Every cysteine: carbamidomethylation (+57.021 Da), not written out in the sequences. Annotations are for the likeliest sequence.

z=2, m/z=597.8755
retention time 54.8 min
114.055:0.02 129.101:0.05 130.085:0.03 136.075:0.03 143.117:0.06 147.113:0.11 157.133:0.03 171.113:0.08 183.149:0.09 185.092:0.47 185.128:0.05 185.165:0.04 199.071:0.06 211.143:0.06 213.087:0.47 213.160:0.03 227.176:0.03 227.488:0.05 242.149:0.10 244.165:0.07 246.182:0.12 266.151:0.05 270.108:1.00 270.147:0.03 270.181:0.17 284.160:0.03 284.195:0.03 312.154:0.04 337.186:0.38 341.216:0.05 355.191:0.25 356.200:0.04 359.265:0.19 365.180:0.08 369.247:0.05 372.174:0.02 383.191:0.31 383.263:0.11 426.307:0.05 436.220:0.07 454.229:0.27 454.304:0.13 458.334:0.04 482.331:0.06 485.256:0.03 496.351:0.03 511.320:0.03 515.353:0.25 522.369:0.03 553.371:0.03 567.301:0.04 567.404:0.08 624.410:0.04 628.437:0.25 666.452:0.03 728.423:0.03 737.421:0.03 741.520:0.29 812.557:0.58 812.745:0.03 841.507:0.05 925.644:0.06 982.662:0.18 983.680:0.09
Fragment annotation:
y1+ +K 147.113
y2+ +V 246.182
y3+ +L 359.265
y4+ +V 458.334
y5+ +G 515.353
y6+ +I 628.437
y7+ +L 741.520
y8+ +A 812.557
y9+ +L 925.644
y10+ +G 982.662
b2+ +[Delta:H(2)C(2)]-AD 213.087
b3+ +G 270.108
b4+ +L 383.191
b5+ +A 454.229
b8+ +LIG 737.421
y1-H2O+ 129.101
y1-NH3+ 130.085
b4-H2O+ 365.180
b5-H2O+ 436.220
a2+ 185.092
internal GL-CO 143.117
internal LA-CO 157.133
internal GL 171.113
internal LA 185.128
internal VL-CO 185.165
internal VL 213.160
internal LI 227.176
internal GLA 242.149
internal IGV 270.181
internal LIG 284.195
internal GVLV 369.247
internal LIGV 383.263
Sequence: [Delta:H(2)C(2)]-ADGLALIGVLVK (moderate)

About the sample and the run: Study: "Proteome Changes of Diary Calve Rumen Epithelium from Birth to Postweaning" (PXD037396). The sample under study is from Bos taurus. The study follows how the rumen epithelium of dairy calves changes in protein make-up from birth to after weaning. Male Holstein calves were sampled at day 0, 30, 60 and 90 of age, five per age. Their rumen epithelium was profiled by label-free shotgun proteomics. Sample details: strain: Holstein; material: rumen epithelium. Proteins were proteolysed with trypsin. Peptides were fragmented with HCD and the spectra were recorded on Q Exactive HF.